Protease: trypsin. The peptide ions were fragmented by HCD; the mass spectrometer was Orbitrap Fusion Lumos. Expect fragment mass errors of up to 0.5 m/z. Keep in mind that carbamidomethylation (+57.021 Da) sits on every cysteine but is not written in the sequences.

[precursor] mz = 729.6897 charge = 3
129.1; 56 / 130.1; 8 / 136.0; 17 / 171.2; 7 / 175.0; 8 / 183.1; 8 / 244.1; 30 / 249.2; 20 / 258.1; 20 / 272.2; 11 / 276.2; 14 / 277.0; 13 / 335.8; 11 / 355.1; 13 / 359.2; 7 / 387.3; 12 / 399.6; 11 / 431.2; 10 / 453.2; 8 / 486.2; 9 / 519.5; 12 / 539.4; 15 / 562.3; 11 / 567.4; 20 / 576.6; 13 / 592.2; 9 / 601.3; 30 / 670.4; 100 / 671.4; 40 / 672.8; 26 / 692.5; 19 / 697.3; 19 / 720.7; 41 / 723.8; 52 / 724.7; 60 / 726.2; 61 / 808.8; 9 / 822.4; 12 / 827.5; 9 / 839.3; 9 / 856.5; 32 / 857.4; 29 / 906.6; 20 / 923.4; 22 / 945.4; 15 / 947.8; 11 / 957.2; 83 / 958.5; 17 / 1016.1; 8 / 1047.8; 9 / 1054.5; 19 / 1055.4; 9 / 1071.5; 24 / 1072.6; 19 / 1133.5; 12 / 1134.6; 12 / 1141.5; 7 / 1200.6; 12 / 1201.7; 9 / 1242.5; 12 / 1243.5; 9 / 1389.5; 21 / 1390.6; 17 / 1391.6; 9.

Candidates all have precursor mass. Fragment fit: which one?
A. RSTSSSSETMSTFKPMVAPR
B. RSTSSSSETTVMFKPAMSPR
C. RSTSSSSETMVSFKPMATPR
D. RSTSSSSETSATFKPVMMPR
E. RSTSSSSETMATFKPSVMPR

Option A, RSTSSSSETMSTFKPMVAPR. Matched fragment ions of the b and y series: 18 for A, 10 for B, 13 for C, 10 for D and 11 for E.

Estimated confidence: 0.99
Matched peaks: {"a1+": 129.1, "y1+": 175.0, "b2+": 244.1, "y2+": 272.2, "y6++": 335.8, "b11-H2O++": 562.3, "y10++": 567.4, "y6+": 670.4, "y6+ M+1": 671.4, "parent-H2O+++": 723.8, "b8+": 822.4, "b9+": 923.4, "y8+": 945.4, "y19++": 1016.1, "b10+": 1054.5, "b10+ M+1": 1055.4, "y10+": 1133.5, "b11+": 1141.5, "b12+": 1242.5, "b12+ M+1": 1243.5, "b13+": 1389.5, "b13+ M+1": 1390.6}